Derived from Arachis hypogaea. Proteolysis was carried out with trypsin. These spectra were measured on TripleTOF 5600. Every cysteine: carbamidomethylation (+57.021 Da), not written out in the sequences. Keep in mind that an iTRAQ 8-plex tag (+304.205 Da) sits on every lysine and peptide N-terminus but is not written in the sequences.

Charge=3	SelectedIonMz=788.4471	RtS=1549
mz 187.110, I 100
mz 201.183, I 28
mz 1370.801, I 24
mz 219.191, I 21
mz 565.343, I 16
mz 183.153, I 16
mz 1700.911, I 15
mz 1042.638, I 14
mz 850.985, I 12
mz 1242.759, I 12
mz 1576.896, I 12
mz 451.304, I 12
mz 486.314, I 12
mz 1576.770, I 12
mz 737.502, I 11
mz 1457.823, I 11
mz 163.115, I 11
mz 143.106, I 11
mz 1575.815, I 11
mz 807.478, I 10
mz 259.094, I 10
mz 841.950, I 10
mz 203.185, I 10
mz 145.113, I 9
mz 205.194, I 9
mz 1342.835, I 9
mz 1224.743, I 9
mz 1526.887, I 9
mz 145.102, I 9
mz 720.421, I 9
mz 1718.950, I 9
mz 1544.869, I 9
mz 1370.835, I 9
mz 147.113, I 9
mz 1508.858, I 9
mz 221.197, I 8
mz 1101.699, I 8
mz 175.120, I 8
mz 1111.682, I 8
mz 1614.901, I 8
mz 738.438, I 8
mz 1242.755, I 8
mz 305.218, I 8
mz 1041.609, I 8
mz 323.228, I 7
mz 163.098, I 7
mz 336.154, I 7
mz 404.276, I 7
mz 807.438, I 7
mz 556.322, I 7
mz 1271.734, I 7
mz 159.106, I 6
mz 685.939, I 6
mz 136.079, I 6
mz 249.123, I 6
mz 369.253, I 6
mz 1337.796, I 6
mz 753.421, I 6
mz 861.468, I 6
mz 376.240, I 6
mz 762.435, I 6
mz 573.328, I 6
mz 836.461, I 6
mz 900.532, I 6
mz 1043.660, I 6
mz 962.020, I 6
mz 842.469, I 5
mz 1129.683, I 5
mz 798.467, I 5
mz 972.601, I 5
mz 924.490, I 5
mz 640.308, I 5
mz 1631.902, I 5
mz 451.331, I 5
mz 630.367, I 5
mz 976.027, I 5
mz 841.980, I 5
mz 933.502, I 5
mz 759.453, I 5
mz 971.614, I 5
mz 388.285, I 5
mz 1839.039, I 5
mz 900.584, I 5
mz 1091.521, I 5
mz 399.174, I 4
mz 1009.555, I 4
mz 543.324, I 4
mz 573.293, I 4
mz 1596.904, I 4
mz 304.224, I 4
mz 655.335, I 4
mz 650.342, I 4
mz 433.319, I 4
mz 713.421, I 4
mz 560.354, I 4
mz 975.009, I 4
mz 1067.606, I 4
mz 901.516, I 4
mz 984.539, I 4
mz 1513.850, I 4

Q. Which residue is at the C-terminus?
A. Alanine (A).

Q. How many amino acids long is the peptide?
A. It has 17 residues.

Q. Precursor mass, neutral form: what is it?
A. 2362.319 Da, where the mass equals 3 times (m/z − 1.00728).

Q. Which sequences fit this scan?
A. KYAASLQSSSSFTPIPA (0.99)

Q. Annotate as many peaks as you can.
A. 187.11 = y2, 336.15 = int SFT, 369.25 = b1²⁺, 486.31 = b3²⁺, 565.34 = b5²⁺, 720.42 = b8-H2O²⁺, 737.50 = b1, 850.99 = b11-H2O²⁺, 900.58 = b2, 933.50 = b12²⁺, 971.61 = b3, 1042.64 = b4, 1111.68 = b5-H2O, 1129.68 = b5, 1224.74 = b6-H2O, 1242.76 = b6, 1370.84 = b7, 1526.89 = b9-H2O, 1544.87 = b9, 1614.90 = b10-NH3, 1631.90 = b10, 1700.91 = b11-H2O, 1718.95 = b11

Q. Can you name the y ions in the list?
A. y2.